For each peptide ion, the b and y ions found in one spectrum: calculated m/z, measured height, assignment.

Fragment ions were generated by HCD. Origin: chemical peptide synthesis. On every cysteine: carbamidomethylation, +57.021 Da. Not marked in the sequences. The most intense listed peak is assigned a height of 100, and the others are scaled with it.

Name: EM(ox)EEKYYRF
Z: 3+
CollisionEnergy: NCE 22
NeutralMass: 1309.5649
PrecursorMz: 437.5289
productMz: [166.0863,243.1290,277.0853,322.1874,324.6606,388.7081,406.1279,453.2294,485.2507,517.7507,535.1705,573.2502,591.2684,648.3140,776.4090]
I: [15,3,4,8,11,28,2,27,45,100,2,3,17,29,2]
label: ["y1","y3++","b2","y2","y4++","y5++","b3","y6++","y3","y7++","b4","b8++","y8++","y4","y5"]

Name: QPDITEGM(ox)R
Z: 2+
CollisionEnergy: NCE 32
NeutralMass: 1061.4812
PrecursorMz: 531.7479
productMz: [175.1190,226.1186,305.1367,322.1544,379.1758,467.7186,508.2184,609.2661,722.3502,837.3771,934.4299]
I: [7,1,3,2,29,5,33,100,8,20,2]
label: ["y1","b2","y5++","y2","y3","y8++","y4","y5","y6","y7","y8"]

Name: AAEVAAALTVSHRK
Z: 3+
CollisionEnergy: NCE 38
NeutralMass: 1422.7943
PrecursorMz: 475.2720
productMz: [143.0815,147.1128,264.1561,272.1241,303.2139,313.6903,364.2141,371.1925,420.7561,440.2728,442.2296,456.2747,491.7932,513.2667,527.3049,576.8460,626.3733,641.3673,727.4210,840.5050,911.5421,982.5792,1053.6163]
I: [100,10,3,34,8,5,16,12,16,12,6,17,17,2,67,6,31,2,57,26,21,13,12]
label: ["b2","y1","y4++","b3","y2","y5++","y6++","b4","y7++","y3","b5","y8++","y9++","b6","y4","y11++","y5","y12++","y6","y7","y8","y9","y10"]

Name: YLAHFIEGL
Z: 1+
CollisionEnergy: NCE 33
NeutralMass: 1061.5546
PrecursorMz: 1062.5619
productMz: [277.1547,318.1660,348.1918,485.2507,578.3184,632.3191,715.3774,745.4032,786.4145,874.4457,931.4672]
I: [7,4,5,68,2,100,21,37,10,23,8]
label: ["b2","y3","b3","b4","y5","b5","y6","b6","y7","b7","b8"]

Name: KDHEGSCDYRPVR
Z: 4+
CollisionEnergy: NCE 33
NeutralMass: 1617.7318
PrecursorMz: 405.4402
productMz: [175.1190,186.1237,264.1743,274.1874,327.6457,345.7059,371.2401,381.1881,403.2194,459.2106,483.2347,497.5529,526.7507,555.2615,619.7828]
I: [13,1,2,1,2,100,21,3,8,3,11,3,10,20,11]
label: ["y1","y3++","y4++","y2","b6++","y5++","y3","b3","y6++","y11+++","y7++","y12+++","y8++","y9++","y10++"]

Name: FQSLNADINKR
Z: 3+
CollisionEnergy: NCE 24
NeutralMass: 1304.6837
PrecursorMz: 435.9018
productMz: [175.1190,265.6741,276.1343,303.2139,323.1876,358.7061,363.1663,415.7276,417.2568,472.2696,515.7856,530.3409,579.8149,645.3679,716.4050,830.4479]
I: [3,3,17,1,1,3,2,19,6,9,100,8,15,9,8,13]
label: ["y1","y4++","b2","y2","y5++","y6++","b3","y7++","y3","y8++","y9++","y4","y10++","y5","y6","y7"]

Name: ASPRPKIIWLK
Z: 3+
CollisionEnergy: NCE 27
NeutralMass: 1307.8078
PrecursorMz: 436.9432
productMz: [147.1128,159.0764,260.1969,336.7258,375.7347,432.2767,446.2762,559.3602,575.8766,619.3926,637.3780,672.4443,897.5920]
I: [5,15,4,1,2,2,9,7,100,19,4,2,2]
label: ["y1","b2","y2","y5++","b7++","b8++","y3","y4","y9++","y10++","b6","y5","y7"]

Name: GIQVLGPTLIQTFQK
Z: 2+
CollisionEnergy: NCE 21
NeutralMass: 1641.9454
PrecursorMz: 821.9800
productMz: [147.1128,171.1128,275.1714,299.1714,398.2398,422.2398,511.3239,523.2875,538.3110,566.8217,568.3453,623.3637,651.3461,672.8979,736.9272,764.4301,766.4457,877.5142,879.5298,992.6139,1075.6146,1120.6725,1132.6361,1221.7201,1245.7201,1344.7886,1496.8472]
I: [3,3,3,38,57,4,51,5,1,1,35,3,8,3,12,8,1,2,4,4,53,2,100,1,28,9,2]
label: ["y1","b2","y2","b3","b4","y3","b5","y4","y9++","y10++","b6","y11++","y5","y12++","y13++","y6","b8","y7","b9","b10","y9","b11","y10","b12","y11","y12","b14"]

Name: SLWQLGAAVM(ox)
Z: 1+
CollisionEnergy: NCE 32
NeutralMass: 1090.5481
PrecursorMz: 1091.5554
productMz: [166.0532,265.1216,387.2027,515.2612,628.3453,685.3668,756.4039,827.4410]
I: [70,53,69,100,69,79,98,70]
label: ["y1","y2","b3","b4","b5","b6","b7","b8"]

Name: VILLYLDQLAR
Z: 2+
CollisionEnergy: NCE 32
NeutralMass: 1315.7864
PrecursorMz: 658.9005
productMz: [175.1190,213.1598,246.1561,326.2438,359.2401,439.3279,439.7402,487.2987,602.3256,715.4097,878.4730,991.5571,1104.6411,1217.7252]
I: [7,66,4,41,4,6,2,21,25,41,100,58,68,2]
label: ["y1","b2","y2","b3","y3","b4","y7++","y4","y5","y6","y7","y8","y9","y10"]

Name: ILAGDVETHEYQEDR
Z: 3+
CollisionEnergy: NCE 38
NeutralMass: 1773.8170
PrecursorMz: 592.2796
productMz: [175.1190,227.1754,290.1459,298.2125,419.1885,488.7096,539.2334,547.2471,603.7547,653.2889,710.3104,710.8024,739.3131,774.8317,831.3737,839.3530,976.4119,1077.4596,1206.5022,1305.5706,1477.6190]
I: [62,51,42,2,13,41,22,24,10,15,87,4,13,22,3,100,78,66,44,5,4]
label: ["y1","b2","y2","b3","y3","y7++","y8++","y4","y9++","y10++","y5","y11++","y12++","y13++","y14++","y6","y7","y8","y9","y10","y12"]

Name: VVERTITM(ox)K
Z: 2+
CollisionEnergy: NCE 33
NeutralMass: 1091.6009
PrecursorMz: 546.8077
productMz: [147.1128,199.1441,294.1482,383.2180,395.1959,447.7393,484.2878,497.2735,585.3355,698.4196,765.4287,799.4672,894.4713,946.5026,993.5397]
I: [84,40,41,7,23,11,13,33,22,76,9,100,64,49,19]
label: ["y1","b2","y2","y6++","y3","y7++","b4","y8++","b5","b6","y6","b7","y7","b8","y8"]